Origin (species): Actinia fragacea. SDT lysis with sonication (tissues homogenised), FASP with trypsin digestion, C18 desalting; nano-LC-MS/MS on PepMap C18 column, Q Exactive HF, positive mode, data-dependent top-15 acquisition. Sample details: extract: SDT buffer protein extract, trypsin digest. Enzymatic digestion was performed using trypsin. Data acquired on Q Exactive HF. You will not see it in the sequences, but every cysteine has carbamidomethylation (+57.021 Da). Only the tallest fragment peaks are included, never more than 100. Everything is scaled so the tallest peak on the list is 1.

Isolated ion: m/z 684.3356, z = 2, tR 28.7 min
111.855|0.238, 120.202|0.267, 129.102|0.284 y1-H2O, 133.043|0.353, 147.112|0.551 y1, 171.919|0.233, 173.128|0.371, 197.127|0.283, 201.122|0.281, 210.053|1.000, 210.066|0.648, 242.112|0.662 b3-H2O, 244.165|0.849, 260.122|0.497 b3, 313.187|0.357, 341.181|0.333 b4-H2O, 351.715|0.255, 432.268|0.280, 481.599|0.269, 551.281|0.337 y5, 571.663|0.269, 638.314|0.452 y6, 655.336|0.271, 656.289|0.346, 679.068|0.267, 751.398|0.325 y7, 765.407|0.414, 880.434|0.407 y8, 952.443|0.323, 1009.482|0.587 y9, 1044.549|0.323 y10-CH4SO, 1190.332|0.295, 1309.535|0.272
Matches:
1. SATVEELSGTM[Oxidation]VK, 0.90
PTMs: oxidation on M11
Molecular formula: C56H98N14O23S
Mass error: -6.1 ppm
Share of listed intensity explained: 37%
Cleavages seen: 7 of 12
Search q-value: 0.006
Observed mass: 1366.657 Da
Residues whose order the peaks leave open: S1-T3, G9-V12